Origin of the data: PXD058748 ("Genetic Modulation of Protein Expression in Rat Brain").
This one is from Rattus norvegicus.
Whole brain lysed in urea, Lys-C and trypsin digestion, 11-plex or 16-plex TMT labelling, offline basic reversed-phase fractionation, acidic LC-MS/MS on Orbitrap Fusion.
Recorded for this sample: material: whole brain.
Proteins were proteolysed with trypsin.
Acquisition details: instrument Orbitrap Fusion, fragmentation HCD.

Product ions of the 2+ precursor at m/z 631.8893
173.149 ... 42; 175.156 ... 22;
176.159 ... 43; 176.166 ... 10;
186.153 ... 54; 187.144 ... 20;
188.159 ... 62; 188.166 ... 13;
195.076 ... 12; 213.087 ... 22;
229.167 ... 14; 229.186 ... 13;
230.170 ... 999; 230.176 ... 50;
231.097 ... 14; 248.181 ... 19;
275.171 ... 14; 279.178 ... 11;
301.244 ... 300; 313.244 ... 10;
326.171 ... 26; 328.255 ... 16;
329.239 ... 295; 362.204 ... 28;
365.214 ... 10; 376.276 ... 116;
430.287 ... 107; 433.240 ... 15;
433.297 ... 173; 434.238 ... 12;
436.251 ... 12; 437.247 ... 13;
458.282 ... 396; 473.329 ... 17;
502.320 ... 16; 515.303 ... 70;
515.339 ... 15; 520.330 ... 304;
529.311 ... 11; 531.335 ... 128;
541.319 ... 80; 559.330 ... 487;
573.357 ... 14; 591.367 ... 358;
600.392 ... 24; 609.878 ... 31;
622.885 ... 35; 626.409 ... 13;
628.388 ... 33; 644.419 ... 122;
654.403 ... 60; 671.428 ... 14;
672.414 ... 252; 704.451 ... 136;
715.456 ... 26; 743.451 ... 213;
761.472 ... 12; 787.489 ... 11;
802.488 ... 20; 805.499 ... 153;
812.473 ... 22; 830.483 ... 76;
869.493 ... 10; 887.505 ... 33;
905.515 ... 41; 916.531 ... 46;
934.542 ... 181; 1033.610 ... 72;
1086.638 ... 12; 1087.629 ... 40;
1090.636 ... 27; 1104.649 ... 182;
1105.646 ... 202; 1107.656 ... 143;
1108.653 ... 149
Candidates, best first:
* [+229.1629]-VETIASGK[+229.1629], probability 99%
Modifications: a TMT 6/10/11-plex tag on the N-terminus and a TMT 6/10/11-plex tag on K8
Calculated mass: 1261.7647 Da
Precursor mass error: -0.6 ppm
Neutral mass: 1261.764 Da
Residues the ladder does not order: none
Identified fragments: ET-H2O internal at 213.087, tag ion at 230.170, ET internal at 231.097, a1 at 301.244, b1 at 329.239, y1 at 376.276, a2 at 430.287, y2 at 433.297, b2 at 458.282, y3-H2O at 502.320, y3 at 520.330, a3 at 531.335, b3-H2O at 541.319, b3 at 559.330, y4-H2O at 573.357, y4 at 591.367, parent-H2O 2+ at 622.885, a4 at 644.419, b4-H2O at 654.403, b4 at 672.414, y5 at 704.451, a5 at 715.456, b5 at 743.451, y6-H2O at 787.489, a6 at 802.488, y6 at 805.499, b6-H2O at 812.473, b6 at 830.483, b7-H2O at 869.493, b7 at 887.505, y7-H2O at 916.531, y7 at 934.542